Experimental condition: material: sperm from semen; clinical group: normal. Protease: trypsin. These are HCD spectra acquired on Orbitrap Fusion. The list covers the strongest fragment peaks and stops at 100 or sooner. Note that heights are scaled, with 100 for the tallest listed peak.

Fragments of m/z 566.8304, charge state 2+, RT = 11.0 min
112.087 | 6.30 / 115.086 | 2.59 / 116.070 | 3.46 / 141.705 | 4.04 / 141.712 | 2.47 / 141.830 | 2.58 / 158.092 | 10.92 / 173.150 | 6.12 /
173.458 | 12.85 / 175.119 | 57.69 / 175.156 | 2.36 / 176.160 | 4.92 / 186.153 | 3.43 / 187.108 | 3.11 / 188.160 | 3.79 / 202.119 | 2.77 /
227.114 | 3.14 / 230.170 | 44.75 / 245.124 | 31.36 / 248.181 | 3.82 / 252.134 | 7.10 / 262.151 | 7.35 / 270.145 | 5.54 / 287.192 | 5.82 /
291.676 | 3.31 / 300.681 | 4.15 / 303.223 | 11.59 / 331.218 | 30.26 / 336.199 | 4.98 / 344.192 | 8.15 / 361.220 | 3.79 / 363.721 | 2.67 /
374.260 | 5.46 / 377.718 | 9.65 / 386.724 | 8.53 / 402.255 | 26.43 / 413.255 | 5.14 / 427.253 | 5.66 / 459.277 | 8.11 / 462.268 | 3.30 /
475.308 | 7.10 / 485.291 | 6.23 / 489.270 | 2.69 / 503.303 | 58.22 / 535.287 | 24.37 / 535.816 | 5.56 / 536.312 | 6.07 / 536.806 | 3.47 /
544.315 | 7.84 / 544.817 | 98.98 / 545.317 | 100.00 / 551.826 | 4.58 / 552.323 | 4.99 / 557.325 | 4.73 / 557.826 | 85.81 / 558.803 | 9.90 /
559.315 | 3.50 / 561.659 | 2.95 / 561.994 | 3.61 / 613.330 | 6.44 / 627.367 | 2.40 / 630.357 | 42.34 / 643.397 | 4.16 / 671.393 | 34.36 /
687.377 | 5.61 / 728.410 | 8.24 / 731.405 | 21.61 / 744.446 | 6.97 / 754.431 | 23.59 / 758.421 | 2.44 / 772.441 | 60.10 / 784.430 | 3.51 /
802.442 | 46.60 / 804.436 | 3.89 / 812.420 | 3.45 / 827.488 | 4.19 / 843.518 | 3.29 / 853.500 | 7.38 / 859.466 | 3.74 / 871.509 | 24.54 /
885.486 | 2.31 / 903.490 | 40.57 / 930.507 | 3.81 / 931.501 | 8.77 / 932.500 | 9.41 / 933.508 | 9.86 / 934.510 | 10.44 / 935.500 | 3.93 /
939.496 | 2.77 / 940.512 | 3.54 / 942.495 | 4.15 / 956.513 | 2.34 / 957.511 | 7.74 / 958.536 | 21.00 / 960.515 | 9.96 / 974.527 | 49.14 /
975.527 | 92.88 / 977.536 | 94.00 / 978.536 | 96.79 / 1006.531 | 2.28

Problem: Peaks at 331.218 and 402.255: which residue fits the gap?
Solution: It works out to 71.037, which fits alanine (A) (residue mass 71.037).

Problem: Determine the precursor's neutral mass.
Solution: Mass (neutral) 1131.646 Da, computed as (m/z − 1.00728) × 2.

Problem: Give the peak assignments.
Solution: R-NH3 immonium at 112.087, y1-NH3 at 158.092, y1 at 175.119, VS internal at 187.108, cleaved tag at 230.170, y2-NH3 at 245.124, ATP-H2O internal at 252.134, y2 at 262.151, ATP internal at 270.145, a1 at 303.223, b1 at 331.218, y3-NH3 at 344.192, y3 at 361.220, a2 at 374.260, b2 at 402.255, y4 at 462.268, a3 at 475.308, b3-H2O at 485.291, b3 at 503.303, precursor-H2O(2+) at 557.826, y6-NH3 at 613.330, y6 at 630.357, a5 at 643.397, b5 at 671.393, y7 at 731.405, a6 at 744.446, b6-H2O at 754.431, b6 at 772.441, y8-H2O at 784.430, y8 at 802.442, a7 at 843.518, b7-H2O at 853.500, b7 at 871.509, b8 at 958.536

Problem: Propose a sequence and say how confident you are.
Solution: (tmt)-TATPATVSR
Match probability: 99%
Not ruled out: nothing close